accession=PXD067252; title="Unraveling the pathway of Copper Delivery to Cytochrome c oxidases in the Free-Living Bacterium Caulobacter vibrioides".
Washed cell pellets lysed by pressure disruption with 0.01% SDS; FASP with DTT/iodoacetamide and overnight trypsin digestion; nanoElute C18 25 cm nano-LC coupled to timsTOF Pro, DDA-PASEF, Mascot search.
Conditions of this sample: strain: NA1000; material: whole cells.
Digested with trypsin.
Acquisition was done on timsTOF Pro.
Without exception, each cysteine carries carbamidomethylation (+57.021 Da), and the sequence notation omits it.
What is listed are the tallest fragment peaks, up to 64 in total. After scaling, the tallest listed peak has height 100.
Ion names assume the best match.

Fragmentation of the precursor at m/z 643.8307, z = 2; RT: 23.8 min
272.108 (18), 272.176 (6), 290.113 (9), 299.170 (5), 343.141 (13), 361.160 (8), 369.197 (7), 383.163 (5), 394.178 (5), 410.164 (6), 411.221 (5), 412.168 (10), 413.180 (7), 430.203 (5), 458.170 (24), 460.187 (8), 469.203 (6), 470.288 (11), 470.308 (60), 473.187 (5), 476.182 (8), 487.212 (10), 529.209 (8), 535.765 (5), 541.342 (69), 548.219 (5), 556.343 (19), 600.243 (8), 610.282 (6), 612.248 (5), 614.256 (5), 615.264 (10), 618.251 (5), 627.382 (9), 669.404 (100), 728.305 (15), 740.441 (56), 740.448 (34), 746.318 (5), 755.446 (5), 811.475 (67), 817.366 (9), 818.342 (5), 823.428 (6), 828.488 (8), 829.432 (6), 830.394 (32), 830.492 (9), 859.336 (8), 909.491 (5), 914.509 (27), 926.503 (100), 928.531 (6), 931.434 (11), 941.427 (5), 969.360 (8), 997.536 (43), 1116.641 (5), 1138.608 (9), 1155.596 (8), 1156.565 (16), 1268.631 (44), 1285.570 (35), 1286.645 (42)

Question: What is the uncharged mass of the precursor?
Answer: 1285.647 Da; that is (m/z − 1.00728) times 2.

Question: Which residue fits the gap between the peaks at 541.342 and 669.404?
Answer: Difference 128.062, in line with glutamine (Q) (residue mass 128.059).

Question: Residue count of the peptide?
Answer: A total of 13 residues.

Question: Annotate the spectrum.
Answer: {"470.308": "y4", "541.342": "y5", "669.404": "y6", "740.441": "y7", "811.475": "y8", "926.503": "y9", "997.536": "y10", "1155.596": "y12", "290.113": "b3", "361.160": "b4", "476.182": "b5", "618.251": "b7", "746.318": "b8", "817.366": "b9", "909.491": "y9-17", "272.108": "b3-18", "343.141": "b4-18", "458.170": "b5-18", "529.209": "b6-18", "600.243": "b7-18", "728.305": "b8-18", "1286.645": "parent"}

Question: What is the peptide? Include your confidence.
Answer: MGTADAAQAPVVR
Reliability: confident, 99%
Competing matches: nothing close

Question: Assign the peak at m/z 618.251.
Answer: The annotation at m/z 618.251 is b7, which stands for the first 7 residues (MGTADAA), charge 1+.

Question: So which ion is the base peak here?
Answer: For m/z 926.503, the assignment is y9: the last 9 residues (DAAQAPVVR), charge 1+.